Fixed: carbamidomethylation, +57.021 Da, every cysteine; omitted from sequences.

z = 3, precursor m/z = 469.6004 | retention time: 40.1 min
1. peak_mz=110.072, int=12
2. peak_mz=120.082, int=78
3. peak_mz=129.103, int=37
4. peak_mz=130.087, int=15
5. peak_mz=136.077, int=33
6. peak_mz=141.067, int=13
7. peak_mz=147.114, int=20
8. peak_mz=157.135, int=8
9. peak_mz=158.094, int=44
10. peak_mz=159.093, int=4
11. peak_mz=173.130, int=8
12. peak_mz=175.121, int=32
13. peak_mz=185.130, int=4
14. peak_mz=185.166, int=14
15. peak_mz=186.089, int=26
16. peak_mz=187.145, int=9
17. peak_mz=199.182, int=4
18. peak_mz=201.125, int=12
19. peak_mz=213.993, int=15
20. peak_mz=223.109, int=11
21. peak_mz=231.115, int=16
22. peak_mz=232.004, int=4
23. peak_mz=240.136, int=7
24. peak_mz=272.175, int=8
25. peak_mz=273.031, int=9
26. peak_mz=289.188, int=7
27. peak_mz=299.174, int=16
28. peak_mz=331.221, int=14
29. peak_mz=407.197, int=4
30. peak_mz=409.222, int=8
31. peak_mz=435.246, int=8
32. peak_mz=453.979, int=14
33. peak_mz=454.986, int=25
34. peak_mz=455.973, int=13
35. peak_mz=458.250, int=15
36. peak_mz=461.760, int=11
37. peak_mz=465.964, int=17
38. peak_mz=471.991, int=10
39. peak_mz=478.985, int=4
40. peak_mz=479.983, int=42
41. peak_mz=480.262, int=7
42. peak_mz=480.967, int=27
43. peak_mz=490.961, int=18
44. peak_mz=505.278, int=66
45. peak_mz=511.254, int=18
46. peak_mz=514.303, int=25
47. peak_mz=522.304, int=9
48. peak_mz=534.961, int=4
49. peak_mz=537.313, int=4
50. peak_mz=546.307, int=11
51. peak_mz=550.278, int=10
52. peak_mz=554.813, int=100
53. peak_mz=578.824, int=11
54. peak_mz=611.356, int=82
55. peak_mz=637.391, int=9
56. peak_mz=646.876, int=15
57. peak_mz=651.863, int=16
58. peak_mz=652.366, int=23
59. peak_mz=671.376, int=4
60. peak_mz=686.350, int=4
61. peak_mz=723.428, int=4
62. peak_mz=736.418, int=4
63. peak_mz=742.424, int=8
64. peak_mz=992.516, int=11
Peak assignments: y1+ 175.12, y2+ 331.22, y7++ 461.76, y8++ 505.28, y9++ 554.81, y10++ 611.36, y11++ 646.88, b2+ 186.09, b3+ 299.17, y6-NH3+ 742.42, y8-NH3+ 992.52, y9-NH3++ 546.31, a2+ 158.09, internal-AL-CO 157.14, internal-SL-CO 173.13, internal-AL 185.13, internal-SL 201.13, immonium Y 136.08
Peptide call: NALVSYSLVERR
Confidence: high
Mods: none
Chemical formula: C61H103N19O19
Theoretical neutral mass: 1405.7678 Da
Intensity explained: 44%
Order not fixed by the main ion series: Y6-E10

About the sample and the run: The analysed material came from Homo sapiens. Which fragmentation method? HCD.